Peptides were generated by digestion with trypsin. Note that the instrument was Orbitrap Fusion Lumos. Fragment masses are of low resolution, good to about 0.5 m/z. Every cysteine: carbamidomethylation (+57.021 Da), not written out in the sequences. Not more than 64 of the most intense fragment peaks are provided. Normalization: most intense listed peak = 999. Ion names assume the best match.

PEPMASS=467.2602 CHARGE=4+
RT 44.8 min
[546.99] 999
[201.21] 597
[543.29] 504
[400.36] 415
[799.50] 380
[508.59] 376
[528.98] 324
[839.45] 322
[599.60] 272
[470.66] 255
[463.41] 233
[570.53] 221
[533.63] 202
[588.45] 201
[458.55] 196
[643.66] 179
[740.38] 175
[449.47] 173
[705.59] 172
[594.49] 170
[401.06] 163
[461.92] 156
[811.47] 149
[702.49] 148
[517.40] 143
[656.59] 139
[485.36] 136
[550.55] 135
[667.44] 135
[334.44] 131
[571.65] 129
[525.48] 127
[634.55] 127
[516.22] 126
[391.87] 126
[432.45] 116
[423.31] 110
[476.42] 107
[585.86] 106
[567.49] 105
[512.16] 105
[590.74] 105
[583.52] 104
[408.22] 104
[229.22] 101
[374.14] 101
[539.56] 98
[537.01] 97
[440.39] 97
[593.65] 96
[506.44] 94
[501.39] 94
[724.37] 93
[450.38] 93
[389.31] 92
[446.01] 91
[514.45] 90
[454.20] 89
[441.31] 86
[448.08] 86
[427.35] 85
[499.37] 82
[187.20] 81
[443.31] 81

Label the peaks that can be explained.
y3 +TLR (389.31) | y4 +K (517.40) | y5 +A (588.45) | y6 +N (702.49) | y7 +P (799.50) | y7++ (400.36) | y13++ (705.59) | y14+++ +I (508.59) | y15+++ +D (546.99) | b2 +DL (229.22) | a2 (201.21)

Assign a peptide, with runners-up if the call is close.
DLDINRPGSVPNAKTLR (prob. 0.99)

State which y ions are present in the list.
y3, y4, y5, y6, y7, y13, y14 and y15.